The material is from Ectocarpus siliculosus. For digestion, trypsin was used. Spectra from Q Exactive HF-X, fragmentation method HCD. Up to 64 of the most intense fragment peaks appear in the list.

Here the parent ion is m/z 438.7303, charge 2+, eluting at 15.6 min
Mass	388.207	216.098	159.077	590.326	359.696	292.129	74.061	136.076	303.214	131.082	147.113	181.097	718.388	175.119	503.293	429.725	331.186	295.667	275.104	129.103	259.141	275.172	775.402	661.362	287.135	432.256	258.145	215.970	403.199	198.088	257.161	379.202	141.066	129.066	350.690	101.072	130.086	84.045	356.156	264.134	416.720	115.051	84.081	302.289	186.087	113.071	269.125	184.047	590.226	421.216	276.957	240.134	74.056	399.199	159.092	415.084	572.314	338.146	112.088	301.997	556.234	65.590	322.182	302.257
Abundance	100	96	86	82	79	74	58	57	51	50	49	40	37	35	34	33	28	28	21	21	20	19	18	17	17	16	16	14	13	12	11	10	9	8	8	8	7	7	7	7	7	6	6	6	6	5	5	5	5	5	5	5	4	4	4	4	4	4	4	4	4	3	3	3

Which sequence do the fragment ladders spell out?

At charge 2+, a precursor m/z of 438.7303 gives a neutral mass of 875.446 Da.

Stepping through the y ions from the C-terminus, beginning from water plus a proton (19.018):
y1 175.119: +156.101 = R
y2 303.214: +128.095 = K
y3 432.256: +129.042 = E
y4 503.293: +71.037 = A
y5 590.326: +87.033 = S
y6 661.362: +71.036 = A
y7 718.388: +57.026 = G
y8 775.402: +57.014 = G
The gap from the last y ion to the whole peptide (MH+) is 101.05, which corresponds to T

Stepping through the b ions from the N-terminus, beginning from a proton (1.007):
b2 159.077: +158.070 = perhaps A + S, or G + T (order unknown)
b3 216.098: +57.021 = G
b4 287.135: +71.037 = A

We match the spectrum to TGGASAEKR, calculated mass 875.446 Da.

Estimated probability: 0.99
Ion assignments:
mz,ion
175.119,y1+
303.214,y2+
432.256,y3+
503.293,y4+
590.326,y5+
295.667,y5++
661.362,y6+
331.186,y6++
718.388,y7+
359.696,y7++
775.402,y8+
388.207,y8++
159.077,b2+
216.098,b3+
287.135,b4+
572.314,y5-H2O+
322.182,y6-H2O++
350.690,y7-H2O++
379.202,y8-H2O++
141.066,b2-H2O+
198.088,b3-H2O+
269.125,b4-H2O+
356.156,b5-H2O+
556.234,b7-H2O+
74.061,a1+
131.082,a2+
259.141,a4+
429.725,parent-H2O++
101.072,GA-CO internal
115.051,GG internal
129.066,GA internal
186.087,GGA internal
240.134,EK-H2O internal
258.145,EK internal
84.045,imm. E-H2O
84.081,imm. K-NH3
112.088,imm. R-NH3